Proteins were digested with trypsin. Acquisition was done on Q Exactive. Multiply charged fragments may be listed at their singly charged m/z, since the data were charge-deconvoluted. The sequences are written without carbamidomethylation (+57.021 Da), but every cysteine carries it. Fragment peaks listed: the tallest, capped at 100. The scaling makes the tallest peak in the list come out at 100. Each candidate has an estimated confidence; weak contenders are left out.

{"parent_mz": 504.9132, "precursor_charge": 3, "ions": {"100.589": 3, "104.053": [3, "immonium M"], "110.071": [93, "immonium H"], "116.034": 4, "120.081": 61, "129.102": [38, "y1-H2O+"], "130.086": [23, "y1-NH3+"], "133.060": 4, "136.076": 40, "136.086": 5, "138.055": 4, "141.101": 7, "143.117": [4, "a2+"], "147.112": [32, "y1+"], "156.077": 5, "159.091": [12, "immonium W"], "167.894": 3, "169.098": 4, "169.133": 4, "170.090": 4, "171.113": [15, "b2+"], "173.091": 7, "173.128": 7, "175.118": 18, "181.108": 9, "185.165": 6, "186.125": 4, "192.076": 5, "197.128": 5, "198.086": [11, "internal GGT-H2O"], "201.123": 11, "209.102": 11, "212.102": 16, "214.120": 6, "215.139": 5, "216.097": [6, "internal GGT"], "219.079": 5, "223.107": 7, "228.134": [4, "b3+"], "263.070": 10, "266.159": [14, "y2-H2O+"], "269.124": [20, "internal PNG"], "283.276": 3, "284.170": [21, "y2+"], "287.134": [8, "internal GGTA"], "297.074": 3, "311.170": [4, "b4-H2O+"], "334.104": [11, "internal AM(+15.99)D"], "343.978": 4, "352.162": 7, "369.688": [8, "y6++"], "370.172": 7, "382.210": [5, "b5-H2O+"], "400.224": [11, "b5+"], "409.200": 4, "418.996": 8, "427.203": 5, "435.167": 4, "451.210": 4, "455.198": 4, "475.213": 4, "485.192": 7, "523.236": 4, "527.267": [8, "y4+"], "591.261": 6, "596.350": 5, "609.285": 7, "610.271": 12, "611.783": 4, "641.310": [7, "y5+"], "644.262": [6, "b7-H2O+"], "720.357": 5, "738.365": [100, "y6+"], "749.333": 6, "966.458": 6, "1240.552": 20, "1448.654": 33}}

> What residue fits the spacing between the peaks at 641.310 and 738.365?
Peak-to-peak difference 97.055; matches proline (P), residue mass 97.053.

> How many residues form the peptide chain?
14 residues.

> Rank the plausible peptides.
IGGTAM(+15.99)DLPNGWHK - firm

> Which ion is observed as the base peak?
m/z 738.365 corresponds to y6+, i.e. the last 6 residues (PNGWHK), charge 1+.

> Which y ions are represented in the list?
y1, y2, y4, y5 and y6.

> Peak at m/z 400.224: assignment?
Ion: b5+. m/z: 400.224. Corresponds to the first 5 residues (IGGTA), charge 1+.